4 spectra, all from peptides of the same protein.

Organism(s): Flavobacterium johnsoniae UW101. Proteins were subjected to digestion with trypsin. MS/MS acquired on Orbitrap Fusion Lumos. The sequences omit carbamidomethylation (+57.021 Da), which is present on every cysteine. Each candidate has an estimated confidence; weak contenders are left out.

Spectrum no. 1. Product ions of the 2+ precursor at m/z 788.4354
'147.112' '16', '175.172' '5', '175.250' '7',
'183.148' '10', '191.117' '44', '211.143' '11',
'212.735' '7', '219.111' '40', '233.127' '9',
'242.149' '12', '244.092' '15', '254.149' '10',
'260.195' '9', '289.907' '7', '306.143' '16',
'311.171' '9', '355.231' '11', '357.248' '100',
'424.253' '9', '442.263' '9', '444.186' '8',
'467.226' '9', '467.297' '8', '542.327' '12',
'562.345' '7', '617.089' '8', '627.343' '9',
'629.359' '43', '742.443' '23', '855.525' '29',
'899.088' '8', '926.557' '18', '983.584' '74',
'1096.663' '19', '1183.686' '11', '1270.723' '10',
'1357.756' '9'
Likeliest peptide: AFSSSIGALISGQPLK, confident, 99%
Explained peaks: 147.11 (y(1)); 183.15 (internal PL-CO); 191.12 (a(2)); 211.14 (internal PL); 219.11 (b(2)); 242.15 (internal IGA); 260.20 (y(2)); 306.14 (b(3)); 355.23 (internal IGAL); 357.25 (y(3)); 467.30 (y(4)-H2O); 542.33 (y(5)); 629.36 (y(6)); 742.44 (y(7)); 855.53 (y(8)); 926.56 (y(9)); 983.58 (y(10)); 1096.66 (y(11)); 1183.69 (y(12)); 1270.72 (y(13)); 1357.76 (y(14))

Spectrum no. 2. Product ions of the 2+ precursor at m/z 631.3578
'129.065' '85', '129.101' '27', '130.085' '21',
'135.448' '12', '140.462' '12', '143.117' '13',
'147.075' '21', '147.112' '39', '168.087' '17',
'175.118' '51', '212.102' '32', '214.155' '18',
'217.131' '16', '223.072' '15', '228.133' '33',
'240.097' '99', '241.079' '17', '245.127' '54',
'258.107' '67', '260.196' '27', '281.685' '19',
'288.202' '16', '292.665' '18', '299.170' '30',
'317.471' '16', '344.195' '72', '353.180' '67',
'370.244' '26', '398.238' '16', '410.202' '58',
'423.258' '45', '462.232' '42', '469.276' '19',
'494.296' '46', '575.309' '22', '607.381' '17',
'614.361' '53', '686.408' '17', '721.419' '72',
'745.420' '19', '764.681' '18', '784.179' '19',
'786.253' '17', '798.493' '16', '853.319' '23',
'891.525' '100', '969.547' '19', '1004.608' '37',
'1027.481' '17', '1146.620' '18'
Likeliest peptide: EQLGINIAYIK, confident, 99%
Explained peaks: 129.10 (y(1)-H2O); 130.09 (y(1)-NH3); 147.11 (y(1)); 228.13 (internal IN); 240.10 (b(2)-H2O); 241.08 (b(2)-NH3); 258.11 (b(2)); 260.20 (y(2)); 299.17 (internal QLG); 353.18 (b(3)-H2O); 398.24 (internal LGIN); 410.20 (b(4)-H2O); 423.26 (y(3)); 462.23 (internal NIAY); 494.30 (y(4)); 607.38 (y(5)); 721.42 (y(6)); 891.53 (y(8)); 1004.61 (y(9))

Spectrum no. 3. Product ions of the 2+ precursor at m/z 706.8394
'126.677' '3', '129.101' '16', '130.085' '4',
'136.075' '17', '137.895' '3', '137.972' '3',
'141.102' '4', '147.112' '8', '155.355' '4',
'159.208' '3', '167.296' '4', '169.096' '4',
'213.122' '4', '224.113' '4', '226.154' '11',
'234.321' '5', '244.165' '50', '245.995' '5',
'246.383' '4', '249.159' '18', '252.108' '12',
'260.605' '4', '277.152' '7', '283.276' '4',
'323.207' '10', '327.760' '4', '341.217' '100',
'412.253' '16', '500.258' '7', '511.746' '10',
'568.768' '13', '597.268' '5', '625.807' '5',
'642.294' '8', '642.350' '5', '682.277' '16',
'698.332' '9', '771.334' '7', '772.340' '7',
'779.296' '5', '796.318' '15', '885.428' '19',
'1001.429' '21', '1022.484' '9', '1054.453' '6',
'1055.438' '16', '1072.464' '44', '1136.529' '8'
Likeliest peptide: YLNHNETEAPPK, confident, 99%
Explained peaks: 129.10 (y(1)-H2O); 130.09 (y(1)-NH3); 136.08 (imm(Y)); 141.10 (internal AP-CO); 147.11 (y(1)); 169.10 (internal AP); 224.11 (internal NH-CO); 226.15 (y(2)-H2O); 244.17 (y(2)); 249.16 (a(2)); 252.11 (internal NH); 277.15 (b(2)); 323.21 (y(3)-H2O); 341.22 (y(3)); 412.25 (y(4)); 511.75 (y(9)++); 568.77 (y(10)++); 642.29 (b(5)); 698.33 (precursor-NH3++); 771.33 (b(6)); 885.43 (y(8)); 1001.43 (b(8)); 1022.48 (y(9)); 1054.45 (b(9)-H2O); 1055.44 (b(9)-NH3); 1072.46 (b(9)); 1136.53 (y(10))

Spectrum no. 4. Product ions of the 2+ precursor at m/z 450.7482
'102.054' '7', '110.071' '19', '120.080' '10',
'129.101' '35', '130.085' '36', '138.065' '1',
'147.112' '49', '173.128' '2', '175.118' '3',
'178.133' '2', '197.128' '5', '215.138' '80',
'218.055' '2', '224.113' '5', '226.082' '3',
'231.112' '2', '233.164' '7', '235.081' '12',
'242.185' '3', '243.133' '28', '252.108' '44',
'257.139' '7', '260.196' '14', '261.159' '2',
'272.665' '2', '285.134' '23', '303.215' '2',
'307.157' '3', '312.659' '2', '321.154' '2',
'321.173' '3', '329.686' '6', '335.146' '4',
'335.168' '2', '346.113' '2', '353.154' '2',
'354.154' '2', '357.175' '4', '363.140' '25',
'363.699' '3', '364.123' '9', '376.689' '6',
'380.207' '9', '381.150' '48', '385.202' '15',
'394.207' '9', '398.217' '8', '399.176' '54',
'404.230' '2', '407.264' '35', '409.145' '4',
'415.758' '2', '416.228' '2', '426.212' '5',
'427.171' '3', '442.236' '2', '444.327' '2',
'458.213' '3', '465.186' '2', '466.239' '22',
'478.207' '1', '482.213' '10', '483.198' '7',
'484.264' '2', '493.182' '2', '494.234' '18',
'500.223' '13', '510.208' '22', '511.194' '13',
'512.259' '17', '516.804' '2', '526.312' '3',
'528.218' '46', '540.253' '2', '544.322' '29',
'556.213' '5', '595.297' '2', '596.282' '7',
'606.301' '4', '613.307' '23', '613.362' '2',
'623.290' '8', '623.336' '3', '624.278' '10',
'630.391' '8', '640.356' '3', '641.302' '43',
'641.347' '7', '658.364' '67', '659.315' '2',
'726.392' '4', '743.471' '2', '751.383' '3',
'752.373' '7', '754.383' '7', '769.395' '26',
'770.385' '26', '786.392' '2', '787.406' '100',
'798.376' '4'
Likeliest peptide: IENHFLK, confident, 99%
Explained peaks: 102.05 (imm(E)); 110.07 (imm(H)); 120.08 (imm(F)); 129.10 (y(1)-H2O); 130.09 (y(1)-NH3); 147.11 (y(1)); 215.14 (a(2)); 224.11 (internal NH-CO); 233.16 (internal FL-CO); 242.19 (y(2)-H2O); 243.13 (b(2)); 252.11 (internal NH); 257.14 (internal HF-CO); 260.20 (y(2)); 261.16 (internal FL); 272.67 (y(4)++); 285.13 (internal HF); 321.15 (b(5)++); 321.17 (y(5)-NH3++); 329.69 (y(5)++); 357.18 (b(3)); 363.14 (internal ENH-H2O); 381.15 (internal ENH); 385.20 (y(6)-H2O++); 394.21 (y(6)++); 398.22 (internal HFL); 399.18 (internal NHF); 407.26 (y(3)); 442.24 (precursor-NH3++); 466.24 (a(4)); 494.23 (b(4)); 512.26 (internal NHFL); 526.31 (y(4)-H2O); 528.22 (internal ENHF); 544.32 (y(4)); 613.31 (a(5)); 623.29 (b(5)-H2O); 624.28 (b(5)-NH3); 641.30 (b(5)); 658.36 (y(5)); 726.39 (a(6)); 754.38 (b(6)); 769.40 (y(6)-H2O); 770.39 (y(6)-NH3); 787.41 (y(6))

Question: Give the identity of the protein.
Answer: Sodium/hydrogen exchanger (Fjoh_5016, A5F9V8).

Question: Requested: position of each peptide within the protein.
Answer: AFSSSIGALISGQPLK (321-336), IENHFLK (560-566), EQLGINIAYIK (613-623), YLNHNETEAPPK (659-670).

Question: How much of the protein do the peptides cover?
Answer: 46 of 745 residues; coverage 6%.